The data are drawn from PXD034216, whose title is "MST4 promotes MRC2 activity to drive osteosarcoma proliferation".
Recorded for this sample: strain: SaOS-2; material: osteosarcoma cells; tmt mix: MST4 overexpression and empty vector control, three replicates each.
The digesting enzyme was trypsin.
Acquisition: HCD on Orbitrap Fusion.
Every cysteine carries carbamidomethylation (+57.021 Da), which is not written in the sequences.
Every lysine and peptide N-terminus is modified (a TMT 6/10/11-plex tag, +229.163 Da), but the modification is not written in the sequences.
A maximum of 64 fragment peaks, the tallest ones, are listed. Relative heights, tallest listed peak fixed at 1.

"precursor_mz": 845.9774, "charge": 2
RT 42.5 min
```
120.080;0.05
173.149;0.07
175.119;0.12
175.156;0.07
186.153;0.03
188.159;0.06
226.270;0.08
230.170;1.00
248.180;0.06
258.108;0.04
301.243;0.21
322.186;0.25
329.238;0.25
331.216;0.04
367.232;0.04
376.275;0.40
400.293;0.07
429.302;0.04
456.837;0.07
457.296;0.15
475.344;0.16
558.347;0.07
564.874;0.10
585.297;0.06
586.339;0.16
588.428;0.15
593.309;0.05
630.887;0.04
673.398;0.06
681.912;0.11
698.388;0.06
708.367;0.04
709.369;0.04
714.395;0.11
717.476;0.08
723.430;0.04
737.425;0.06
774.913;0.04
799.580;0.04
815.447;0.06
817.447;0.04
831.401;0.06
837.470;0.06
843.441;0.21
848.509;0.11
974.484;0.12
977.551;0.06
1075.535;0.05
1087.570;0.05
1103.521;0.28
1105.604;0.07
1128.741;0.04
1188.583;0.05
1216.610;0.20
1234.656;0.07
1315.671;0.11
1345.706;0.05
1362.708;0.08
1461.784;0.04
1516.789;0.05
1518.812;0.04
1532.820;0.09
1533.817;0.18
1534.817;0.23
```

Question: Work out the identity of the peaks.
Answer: 230.170 tag ion, 258.108 int(QE), 301.243 a1, 329.238 b1, 376.275 y1, 429.302 a2, 457.296 b2, 475.344 y2, 558.347 a3, 586.339 b3, 588.428 y3, 714.395 b4, 717.476 y4, 815.447 a5, 837.470 precursor-NH3^2+, 843.441 b5, 848.509 y5, 974.484 b6, 977.551 y6, 1103.521 b7, 1105.604 y7, 1216.610 b8, 1234.656 y8, 1315.671 b9, 1362.708 y9

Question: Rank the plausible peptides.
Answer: VQEQEMELVK
Estimated confidence: very high, 99%
Competing matches: none in contention

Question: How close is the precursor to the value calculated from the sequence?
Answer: The computed m/z is 845.9761; the error is therefore +1.5 ppm.

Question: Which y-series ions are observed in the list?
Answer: y1, y2, y3, y4, y5, y6, y7, y8 and y9.